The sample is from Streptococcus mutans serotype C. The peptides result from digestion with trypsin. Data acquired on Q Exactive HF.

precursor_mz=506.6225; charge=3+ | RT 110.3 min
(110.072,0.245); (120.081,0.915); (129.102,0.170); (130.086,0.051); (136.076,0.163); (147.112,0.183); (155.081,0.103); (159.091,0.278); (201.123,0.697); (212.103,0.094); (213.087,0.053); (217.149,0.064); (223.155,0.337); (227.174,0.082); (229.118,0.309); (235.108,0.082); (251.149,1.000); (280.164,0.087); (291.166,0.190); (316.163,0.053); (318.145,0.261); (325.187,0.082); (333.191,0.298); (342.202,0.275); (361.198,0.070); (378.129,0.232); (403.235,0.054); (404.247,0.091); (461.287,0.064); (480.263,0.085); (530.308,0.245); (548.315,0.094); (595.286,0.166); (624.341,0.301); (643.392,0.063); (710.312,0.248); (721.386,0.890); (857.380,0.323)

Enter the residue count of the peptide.
Residue count: 14.

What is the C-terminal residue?
K = lysine.

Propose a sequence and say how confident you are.
DLLLQTLPGYLSGK [99%]

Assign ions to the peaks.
{"y1": 147.112, "y3": 291.166, "y4": 404.247, "y6": 624.341, "y7": 721.386, "y7^2": 361.198, "b2": 229.118, "b3": 342.202, "y1-H2O": 129.102, "y1-NH3": 130.086, "a2": 201.123, "internal PGY": 318.145, "imm Y": 136.076}
Likely co-fragmented peptide: HLPISIFDDFWK (3+, m/z 506.60): b2 251.149, y2 333.191, b4 461.287, y3 480.263, b5 548.315, y4 595.286, y5 710.312, y6 857.380